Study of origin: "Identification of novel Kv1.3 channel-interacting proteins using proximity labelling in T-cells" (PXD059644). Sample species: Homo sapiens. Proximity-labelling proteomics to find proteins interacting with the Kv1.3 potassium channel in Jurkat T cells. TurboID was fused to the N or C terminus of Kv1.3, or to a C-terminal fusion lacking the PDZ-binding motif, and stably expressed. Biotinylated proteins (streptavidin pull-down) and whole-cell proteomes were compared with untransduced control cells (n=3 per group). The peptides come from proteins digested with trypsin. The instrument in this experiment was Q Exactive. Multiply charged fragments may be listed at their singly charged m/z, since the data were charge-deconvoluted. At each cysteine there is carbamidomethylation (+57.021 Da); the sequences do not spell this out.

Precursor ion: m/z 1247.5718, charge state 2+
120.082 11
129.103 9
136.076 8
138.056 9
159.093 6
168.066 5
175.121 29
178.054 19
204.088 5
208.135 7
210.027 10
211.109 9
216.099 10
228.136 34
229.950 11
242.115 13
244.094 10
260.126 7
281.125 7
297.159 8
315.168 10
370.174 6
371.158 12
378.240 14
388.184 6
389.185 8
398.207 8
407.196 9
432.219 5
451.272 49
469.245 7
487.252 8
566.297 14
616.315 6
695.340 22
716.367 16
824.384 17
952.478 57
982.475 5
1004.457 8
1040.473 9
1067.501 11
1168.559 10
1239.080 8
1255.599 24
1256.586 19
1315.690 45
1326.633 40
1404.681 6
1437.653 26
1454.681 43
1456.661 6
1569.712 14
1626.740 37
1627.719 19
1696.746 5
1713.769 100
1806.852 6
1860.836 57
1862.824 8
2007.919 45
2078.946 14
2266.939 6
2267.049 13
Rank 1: VQSTAFFSGDQASTDKEEDYIR - 99%
Formula: C107H160N28O41 | Mass error: -0.2 ppm | Matched intensity: 75% | Backbone bonds with an ion: 19 of 21 | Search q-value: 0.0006 | Protein's organism: Homo sapiens | Measured neutral mass: 2493.129 Da
Peak labels: 120.082 (imm F), 136.076 (imm Y), 175.121 (y1), 211.109 (b2-NH3), 216.099 (internal QS), 228.136 (b2), 242.115 (internal STA-H2O), 244.094 (internal DQ), 260.126 (internal STA), 297.159 (b3-H2O), 315.168 (b3), 388.184 (internal QSTA), 398.207 (b4-H2O), 407.196 (internal STAF), 451.272 (y3), 469.245 (b5-H2O), 487.252 (b5), 566.297 (y4), 616.315 (b6-H2O), 695.340 (y5), 824.384 (y6), 952.478 (y7), 1004.457 (y17++), 1040.473 (b10), 1067.501 (y8), 1168.559 (y9), 1239.080 (p-NH3++), 1255.599 (y10), 1326.633 (y11), 1437.653 (y12-NH3), 1454.681 (y12), 1569.712 (y13), 1626.740 (y14), 1696.746 (y15-NH3), 1713.769 (y15), 1860.836 (y16), 2007.919 (y17), 2078.946 (y18), 2267.049 (y20)